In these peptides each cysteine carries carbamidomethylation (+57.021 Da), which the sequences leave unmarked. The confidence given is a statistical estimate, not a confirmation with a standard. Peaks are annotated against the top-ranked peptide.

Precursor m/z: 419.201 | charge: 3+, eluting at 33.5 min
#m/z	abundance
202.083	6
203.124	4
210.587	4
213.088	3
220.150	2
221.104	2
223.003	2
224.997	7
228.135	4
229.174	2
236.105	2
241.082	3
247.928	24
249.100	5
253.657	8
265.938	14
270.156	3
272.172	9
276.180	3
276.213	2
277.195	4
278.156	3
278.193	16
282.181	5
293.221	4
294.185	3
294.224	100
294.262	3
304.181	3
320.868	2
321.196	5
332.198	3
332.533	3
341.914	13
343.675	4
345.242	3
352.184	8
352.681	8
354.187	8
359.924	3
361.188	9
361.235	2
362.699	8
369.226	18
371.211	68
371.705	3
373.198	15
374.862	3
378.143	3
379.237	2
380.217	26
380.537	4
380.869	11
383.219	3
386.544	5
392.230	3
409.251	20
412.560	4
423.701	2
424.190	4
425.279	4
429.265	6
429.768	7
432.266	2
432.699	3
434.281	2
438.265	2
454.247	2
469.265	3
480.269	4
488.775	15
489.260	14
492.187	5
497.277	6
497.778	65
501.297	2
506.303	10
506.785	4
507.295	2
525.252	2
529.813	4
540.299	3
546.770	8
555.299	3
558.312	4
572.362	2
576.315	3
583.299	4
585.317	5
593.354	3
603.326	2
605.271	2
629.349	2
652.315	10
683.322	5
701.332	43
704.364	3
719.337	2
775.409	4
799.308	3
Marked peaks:
294.224 y2
409.251 y3
506.303 y4
253.657 y4^2
546.770 y9^2
383.219 b3
454.247 b4
583.299 b5
276.213 y2-H2O
277.195 y2-NH3
392.230 y3-NH3
704.364 y6-H3PO4
352.681 y6-H3PO4^2
775.409 y7-H3PO4
469.265 y8-H3PO4^2
497.778 y9-H3PO4^2
652.315 b6-H3PO4
432.699 b8-H3PO4^2
555.299 a5
386.544 p-H3PO4^3
Sequence: YGR(+6)AES(ph)PDLR(+6)
Estimated probability: 99%
PTMs: a heavy SILAC label on R3, phosphorylation on S6 and a heavy SILAC label on R10
Formula: C37[13C]12H79N16O20P
Intensity explained: 34%
Backbone bonds with an ion: 7 of 9
Protein match: Pre-mRNA 3'-end-processing factor FIP1 (FIP1L1, Q6UN15)
Residues: 299-308
Neutral mass: 1254.581 Da
Stretches of unproven order: G2-R3, L9-R10

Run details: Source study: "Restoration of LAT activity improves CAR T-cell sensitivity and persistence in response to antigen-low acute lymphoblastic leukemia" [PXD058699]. Sample organism: Homo sapiens. Conditions of this sample: strain: Jurkat (CD22BBz CAR clone) co-incubated with NALM6; material: cells; time: 15 min co-incubation; extract: phosphopeptides (TiO2 and Fe-NTA enrichment); fraction: high pH fraction 11. Digestion enzyme: trypsin. The instrument in this experiment was Q Exactive HF-X; ions were fragmented by HCD.